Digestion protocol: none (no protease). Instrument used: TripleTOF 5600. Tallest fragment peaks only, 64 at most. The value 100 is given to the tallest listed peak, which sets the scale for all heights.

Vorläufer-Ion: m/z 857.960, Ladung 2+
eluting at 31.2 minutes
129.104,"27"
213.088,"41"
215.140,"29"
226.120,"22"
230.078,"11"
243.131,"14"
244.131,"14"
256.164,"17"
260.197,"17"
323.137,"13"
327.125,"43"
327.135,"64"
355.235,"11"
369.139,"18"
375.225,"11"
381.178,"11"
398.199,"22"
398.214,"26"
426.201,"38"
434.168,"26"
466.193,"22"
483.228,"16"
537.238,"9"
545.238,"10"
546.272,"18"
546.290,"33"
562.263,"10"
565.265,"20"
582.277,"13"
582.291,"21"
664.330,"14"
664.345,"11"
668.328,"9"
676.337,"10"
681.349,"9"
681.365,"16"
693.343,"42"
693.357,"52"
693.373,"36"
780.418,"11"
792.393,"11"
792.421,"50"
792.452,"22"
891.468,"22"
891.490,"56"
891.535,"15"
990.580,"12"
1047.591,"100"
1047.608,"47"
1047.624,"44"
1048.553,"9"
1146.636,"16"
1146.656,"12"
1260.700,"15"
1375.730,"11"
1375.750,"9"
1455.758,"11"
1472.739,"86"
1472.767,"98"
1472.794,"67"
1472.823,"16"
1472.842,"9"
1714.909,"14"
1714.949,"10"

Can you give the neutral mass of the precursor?
Take the m/z, subtract 1.00728, multiply what remains by 2, and you get 1713.905 Da.

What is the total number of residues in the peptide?
A total of 16 residues.

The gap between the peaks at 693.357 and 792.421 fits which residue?
The spacing comes out at 99.064. That corresponds to valine (V), residue mass 99.068.

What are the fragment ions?
260.197: y_2 +KL, 375.225: y_3 +D, 546.290: y_5 +GN, 693.357: y_6 +F, 792.421: y_7 +V, 891.490: y_8 +V, 990.580: y_9 +V, 1047.591: y_10 +G, 1146.656: y_11 +V, 1260.700: y_12 +N, 1375.730: y_13 +D, 1472.767: y_14 +P, 243.131: b_2 +LE, 668.328: b_6, 676.337: y_6-NH3, 1455.758: y_14-NH3, 215.140: a_2, 1714.909: parent, 256.164: int VGV, 355.235: int VGVV, 426.201: int PDNV, 434.168: int FGND, 582.291: int PDNVGV

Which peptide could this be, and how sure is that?
LEPDNVGVVVFGNDKL [confident]

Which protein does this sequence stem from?
ATP synthase F(1) complex subunit alpha, mitochondrial (ATP5F1A, P25705), residues 109 to 124.

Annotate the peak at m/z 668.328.
The identity of the m/z 668.328 peak is b_6: the first 6 residues (LEPDNV), charge 1+.

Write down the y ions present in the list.
y2, y3, y5, y6, y7, y8, y9, y10, y11, y12, y13 and y14.